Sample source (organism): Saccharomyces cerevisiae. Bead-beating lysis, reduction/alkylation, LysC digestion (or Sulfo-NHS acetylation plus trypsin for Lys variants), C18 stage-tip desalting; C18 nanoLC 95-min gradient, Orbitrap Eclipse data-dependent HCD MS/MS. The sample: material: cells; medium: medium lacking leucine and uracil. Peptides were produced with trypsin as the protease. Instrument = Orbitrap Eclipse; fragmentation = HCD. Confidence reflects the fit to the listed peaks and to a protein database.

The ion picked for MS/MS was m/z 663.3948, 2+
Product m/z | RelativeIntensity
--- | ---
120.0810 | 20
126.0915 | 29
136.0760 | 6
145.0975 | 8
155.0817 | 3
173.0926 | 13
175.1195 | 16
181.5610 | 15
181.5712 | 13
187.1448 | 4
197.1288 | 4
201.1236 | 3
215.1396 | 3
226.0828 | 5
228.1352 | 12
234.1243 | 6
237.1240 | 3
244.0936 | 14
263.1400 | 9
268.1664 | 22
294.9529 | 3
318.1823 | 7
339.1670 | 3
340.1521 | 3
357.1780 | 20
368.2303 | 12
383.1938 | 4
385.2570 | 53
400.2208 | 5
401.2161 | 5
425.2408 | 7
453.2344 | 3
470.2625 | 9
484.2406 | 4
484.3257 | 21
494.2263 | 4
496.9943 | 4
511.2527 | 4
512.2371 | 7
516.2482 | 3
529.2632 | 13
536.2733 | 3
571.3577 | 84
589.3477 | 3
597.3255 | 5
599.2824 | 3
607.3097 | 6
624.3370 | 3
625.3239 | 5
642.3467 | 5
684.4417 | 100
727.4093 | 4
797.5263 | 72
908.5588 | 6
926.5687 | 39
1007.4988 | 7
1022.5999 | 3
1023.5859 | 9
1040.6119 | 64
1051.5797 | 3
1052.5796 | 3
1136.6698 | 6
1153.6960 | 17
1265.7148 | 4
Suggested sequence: ATLNELLSVPIR
Posterior probability: 0.99
Could also be: none in contention
Mods: none; Precursor mass error: +2.7 ppm; Matched intensity: 78%; Bond coverage: 9 of 11; Species: Saccharomyces cerevisiae; Observed mass: 1324.775 Da
Labelled peaks: a2 at 145.0975 | b2-H2O at 155.0817 | b2 at 173.0926 | y1 at 175.1195 | int(TL-CO) at 187.1448 | int(VP) at 197.1288 | int(LS) at 201.1236 | int(TL) at 215.1396 | int(NE-H2O) at 226.0828 | int(LN) at 228.1352 | int(NE) at 244.0936 | b3-H2O at 268.1664 | int(LNE-H2O) at 339.1670 | int(LNE) at 357.1780 | y3-NH3 at 368.2303 | b4-NH3 at 383.1938 | y3 at 385.2570 | b4 at 400.2208 | int(LNEL) at 470.2625 | y4 at 484.3257 | b5-H2O at 511.2527 | b5-NH3 at 512.2371 | b5 at 529.2632 | y5 at 571.3577 | b6-H2O at 624.3370 | b6-NH3 at 625.3239 | b6 at 642.3467 | y6 at 684.4417 | y7 at 797.5263 | y8-H2O at 908.5588 | y8 at 926.5687 | y9-H2O at 1022.5999 | y9-NH3 at 1023.5859 | y9 at 1040.6119 | y10-NH3 at 1136.6698 | y10 at 1153.6960